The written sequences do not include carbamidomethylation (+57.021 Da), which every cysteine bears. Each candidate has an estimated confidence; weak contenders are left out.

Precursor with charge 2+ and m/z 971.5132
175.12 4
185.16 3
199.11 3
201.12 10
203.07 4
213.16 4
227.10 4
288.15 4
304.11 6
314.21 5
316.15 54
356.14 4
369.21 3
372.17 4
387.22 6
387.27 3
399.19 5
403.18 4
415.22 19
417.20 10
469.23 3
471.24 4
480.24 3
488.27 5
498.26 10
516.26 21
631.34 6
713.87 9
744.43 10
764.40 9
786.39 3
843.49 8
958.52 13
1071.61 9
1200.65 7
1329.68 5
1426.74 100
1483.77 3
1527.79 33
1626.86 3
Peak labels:
175.12	y1
387.27	y3
631.34	y5
744.43	y6
843.49	y7
958.52	y8
1071.61	y9
1200.65	y10
1329.68	y11
1426.74	y12
713.87	y12^2+
1527.79	y13
764.40	y13^2+
1626.86	y14
203.07	b2
316.15	b3
415.22	b4
516.26	b5
471.24	y8-NH3^2+
498.26	b5-H2O
288.15	a3
488.27	a5
185.16	internal-LV-CO
199.11	internal-TP
201.12	internal-VT
213.16	internal-LV
227.10	internal-PE
314.21	internal-LVT
356.14	internal-PEE
372.17	internal-EEL
469.23	internal-PEEL
Shortlist:
1) SDLVTPEELDVIEDIVR, 90%
Modified residues: none | Elemental formula: C84H140N20O32 | Monoisotopic mass: 1940.9943 Da | Backbone bonds with an ion: 13 of 16 | Residues whose order the peaks leave open: S1-D2, E13-D14, I15-V16

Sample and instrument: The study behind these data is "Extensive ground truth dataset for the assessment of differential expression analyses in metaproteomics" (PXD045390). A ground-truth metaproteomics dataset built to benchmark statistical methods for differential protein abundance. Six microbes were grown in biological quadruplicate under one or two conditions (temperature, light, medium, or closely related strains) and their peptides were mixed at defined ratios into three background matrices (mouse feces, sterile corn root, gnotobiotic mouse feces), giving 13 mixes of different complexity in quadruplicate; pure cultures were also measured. Digested with trypsin. The instrument was Orbitrap Exploris 480, and the fragmentation method was HCD.